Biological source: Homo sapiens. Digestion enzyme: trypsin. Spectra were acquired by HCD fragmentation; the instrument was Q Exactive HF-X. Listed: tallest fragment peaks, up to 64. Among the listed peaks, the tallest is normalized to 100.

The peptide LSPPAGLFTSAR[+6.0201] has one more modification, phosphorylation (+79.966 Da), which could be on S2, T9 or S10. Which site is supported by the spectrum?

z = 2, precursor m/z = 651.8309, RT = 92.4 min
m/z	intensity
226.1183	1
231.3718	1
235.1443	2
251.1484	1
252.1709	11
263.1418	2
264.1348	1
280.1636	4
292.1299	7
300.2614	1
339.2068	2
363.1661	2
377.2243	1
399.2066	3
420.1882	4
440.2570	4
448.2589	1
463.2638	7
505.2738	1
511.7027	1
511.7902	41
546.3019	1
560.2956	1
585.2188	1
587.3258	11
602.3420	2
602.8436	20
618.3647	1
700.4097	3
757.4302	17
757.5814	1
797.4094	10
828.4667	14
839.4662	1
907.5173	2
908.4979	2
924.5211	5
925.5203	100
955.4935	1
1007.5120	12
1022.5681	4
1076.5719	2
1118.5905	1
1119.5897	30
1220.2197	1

A modification at S2 accounts for y10^2 at 511.7902, y7 at 757.4302 and y9 at 925.5203, whereas one at T9 does not. Putting the modification on S2 matches y10^2 at 511.7902, y7 at 757.4302 and y9 at 925.5203; putting it on S10 does not. The modification is placed on S2, which gives LS[+79.9663]PPAGLFTSAR[+6.0201].

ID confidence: 0.99
Peak annotations: internal-PAG = 226.1183, b3-H3PO4 = 280.1636, y3 = 339.2068, y4 = 440.2570, b5-H3PO4 = 448.2589, y9^2 = 463.2638, b6-H3PO4 = 505.2738, y10^2 = 511.7902, y11-H3PO4^2 = 546.3019, y5 = 587.3258, precursor-H3PO4^2 = 602.8436, b7-H3PO4 = 618.3647, y6 = 700.4097, y7 = 757.4302, y8 = 828.4667, y9-H2O = 907.5173, y9-NH3 = 908.4979, y9 = 925.5203, y10 = 1022.5681